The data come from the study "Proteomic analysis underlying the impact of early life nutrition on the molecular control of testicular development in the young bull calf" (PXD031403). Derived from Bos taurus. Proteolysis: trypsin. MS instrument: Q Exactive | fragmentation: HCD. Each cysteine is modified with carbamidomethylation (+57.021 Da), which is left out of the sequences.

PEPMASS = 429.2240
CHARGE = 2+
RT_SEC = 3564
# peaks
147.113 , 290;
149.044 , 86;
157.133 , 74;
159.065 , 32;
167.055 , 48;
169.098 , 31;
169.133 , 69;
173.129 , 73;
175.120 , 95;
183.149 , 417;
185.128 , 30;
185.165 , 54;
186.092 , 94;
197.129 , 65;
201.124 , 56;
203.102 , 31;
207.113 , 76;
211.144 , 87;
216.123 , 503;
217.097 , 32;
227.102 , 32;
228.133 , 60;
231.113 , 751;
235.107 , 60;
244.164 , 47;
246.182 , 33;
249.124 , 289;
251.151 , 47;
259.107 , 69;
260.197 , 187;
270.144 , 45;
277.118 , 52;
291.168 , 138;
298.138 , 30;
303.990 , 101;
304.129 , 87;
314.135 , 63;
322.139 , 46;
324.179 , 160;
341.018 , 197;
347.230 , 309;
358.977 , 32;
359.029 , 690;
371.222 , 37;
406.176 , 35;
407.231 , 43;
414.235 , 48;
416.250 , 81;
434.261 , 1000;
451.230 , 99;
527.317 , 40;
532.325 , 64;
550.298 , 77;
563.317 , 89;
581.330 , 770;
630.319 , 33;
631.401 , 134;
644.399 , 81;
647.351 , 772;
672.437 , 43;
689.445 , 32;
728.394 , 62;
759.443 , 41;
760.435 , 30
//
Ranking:
#1 EFFSSLK, 99%
Modifications: none | Calculated mass: 856.4331 Da | Bonds covered: 6 of 6 | From protein: Aminopeptidase (ERAP1, A0AAA9S835) | Residues: 904-910 | Residues the ladder does not order: none
Ion assignments:
147.113	y1
249.124	a2
259.107	b2-18
260.197	y2
277.118	b2
291.168	y5(2+)
304.129	FSS-18 internal
322.139	FSS internal
347.230	y3
406.176	b3-18
416.250	y4-18
434.261	y4
563.317	y5-18
581.330	y5
728.394	y6